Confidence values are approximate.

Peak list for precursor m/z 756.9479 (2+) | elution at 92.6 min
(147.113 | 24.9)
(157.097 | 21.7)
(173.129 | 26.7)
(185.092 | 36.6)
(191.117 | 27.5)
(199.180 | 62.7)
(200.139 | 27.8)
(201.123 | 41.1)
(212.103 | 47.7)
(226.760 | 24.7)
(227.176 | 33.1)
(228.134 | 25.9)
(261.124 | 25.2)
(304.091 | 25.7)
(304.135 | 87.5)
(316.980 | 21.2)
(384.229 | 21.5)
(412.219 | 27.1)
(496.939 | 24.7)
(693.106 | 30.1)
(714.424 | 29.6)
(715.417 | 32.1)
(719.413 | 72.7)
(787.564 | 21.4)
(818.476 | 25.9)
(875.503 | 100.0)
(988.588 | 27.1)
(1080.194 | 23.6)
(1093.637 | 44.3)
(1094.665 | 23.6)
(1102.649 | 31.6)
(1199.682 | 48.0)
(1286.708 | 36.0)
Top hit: LISPNLGVVFLNAR [99%]
Modified residues: none | Molecular formula: C70H117N19O18 | Backbone bonds with an ion: 7 of 13 | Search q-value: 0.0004 | Measured neutral mass: 1511.881 Da
Labelled peaks:
(147.113 | 24.9) [n/a]
(157.097 | 21.7) [n/a]
(173.129 | 26.7) [n/a]
(185.092 | 36.6) [n/a]
(191.117 | 27.5) [n/a]
(199.180 | 62.7) [a2]
(200.139 | 27.8) [n/a]
(201.123 | 41.1) [n/a]
(212.103 | 47.7) [n/a]
(226.760 | 24.7) [n/a]
(227.176 | 33.1) [b2]
(228.134 | 25.9) [n/a]
(261.124 | 25.2) [n/a]
(304.091 | 25.7) [n/a]
(304.135 | 87.5) [n/a]
(316.980 | 21.2) [n/a]
(384.229 | 21.5) [n/a]
(412.219 | 27.1) [internal ISPN]
(496.939 | 24.7) [n/a]
(693.106 | 30.1) [n/a]
(714.424 | 29.6) [n/a]
(715.417 | 32.1) [n/a]
(719.413 | 72.7) [y6]
(787.564 | 21.4) [n/a]
(818.476 | 25.9) [y7]
(875.503 | 100.0) [y8]
(988.588 | 27.1) [y9]
(1080.194 | 23.6) [n/a]
(1093.637 | 44.3) [n/a]
(1094.665 | 23.6) [n/a]
(1102.649 | 31.6) [y10]
(1199.682 | 48.0) [y11]
(1286.708 | 36.0) [y12]

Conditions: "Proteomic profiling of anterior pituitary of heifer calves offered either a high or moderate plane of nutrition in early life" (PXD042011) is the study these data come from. Source organism: Bos taurus. Sample details: material: anterior pituitary; time: 21 weeks of age. The digestion used trypsin. Instrument = Q Exactive HF; fragmentation = HCD.